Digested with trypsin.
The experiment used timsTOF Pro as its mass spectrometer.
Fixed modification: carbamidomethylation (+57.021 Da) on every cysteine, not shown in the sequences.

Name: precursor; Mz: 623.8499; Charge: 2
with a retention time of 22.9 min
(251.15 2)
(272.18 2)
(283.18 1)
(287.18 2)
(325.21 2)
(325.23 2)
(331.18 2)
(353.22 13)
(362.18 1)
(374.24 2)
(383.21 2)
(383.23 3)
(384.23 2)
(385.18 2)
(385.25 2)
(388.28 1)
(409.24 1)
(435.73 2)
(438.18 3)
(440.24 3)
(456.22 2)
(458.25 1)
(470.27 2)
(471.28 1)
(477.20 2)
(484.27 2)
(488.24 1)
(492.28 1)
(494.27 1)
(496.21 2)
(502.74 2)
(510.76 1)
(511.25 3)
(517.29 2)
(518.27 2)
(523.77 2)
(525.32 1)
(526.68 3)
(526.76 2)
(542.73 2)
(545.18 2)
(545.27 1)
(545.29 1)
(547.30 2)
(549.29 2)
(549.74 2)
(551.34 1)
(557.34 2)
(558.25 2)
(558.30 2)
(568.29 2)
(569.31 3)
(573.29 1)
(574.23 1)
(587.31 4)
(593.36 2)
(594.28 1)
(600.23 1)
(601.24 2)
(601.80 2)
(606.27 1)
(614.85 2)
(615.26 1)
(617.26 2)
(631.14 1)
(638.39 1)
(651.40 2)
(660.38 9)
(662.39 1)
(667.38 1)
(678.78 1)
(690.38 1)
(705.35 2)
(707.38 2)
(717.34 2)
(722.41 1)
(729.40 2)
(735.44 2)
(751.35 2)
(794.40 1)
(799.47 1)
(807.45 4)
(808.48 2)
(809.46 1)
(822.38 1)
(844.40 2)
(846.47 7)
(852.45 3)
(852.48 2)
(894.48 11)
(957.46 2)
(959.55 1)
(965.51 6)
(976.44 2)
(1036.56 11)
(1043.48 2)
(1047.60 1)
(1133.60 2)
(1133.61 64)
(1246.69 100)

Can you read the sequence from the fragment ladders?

The precursor's neutral mass is 1245.685 Da, given m/z 623.8499 and charge 2+.

Take water plus a proton (19.018) as the start and read the y series from the C-terminus:
y? 547.30: +528.28 = a gap, left open
y? 660.38: +113.08 = L/I
y? 807.45: +147.07 = F
y? 894.48: +87.03 = S
y? 965.51: +71.03 = A
y? 1036.56: +71.05 = A
y? 1133.61: +97.05 = P
From the end of the y ladder to the whole peptide (MH+): 113.08 = L/I

Reading from the N-terminal end, the b series starts at a proton (1.007):
b? 353.22: +352.21 = a gap, left open
b? 440.24: +87.02 = S
b? 587.31: +147.07 = F

Reading, N- to C-terminus: LPAASFL<gap 528.28> (unresolved stretches are given as masses). Each L may be isoleucine.

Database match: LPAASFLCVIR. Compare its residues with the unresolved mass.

- C(+57.02)VIR: calculated 528.284, observed 528.28
The peptide's calculated mass is 1245.690 Da.

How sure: very high
Peak labels: 353.22 = b4; 440.24 = b5; 547.30 = y4; 558.30 = y10-H2O 2+; 569.31 = b6-H2O; 587.31 = b6; 614.85 = precursor-H2O 2+; 660.38 = y5; 807.45 = y6; 894.48 = y7; 965.51 = y8; 1036.56 = y9; 1133.61 = y10; 1246.69 = precursor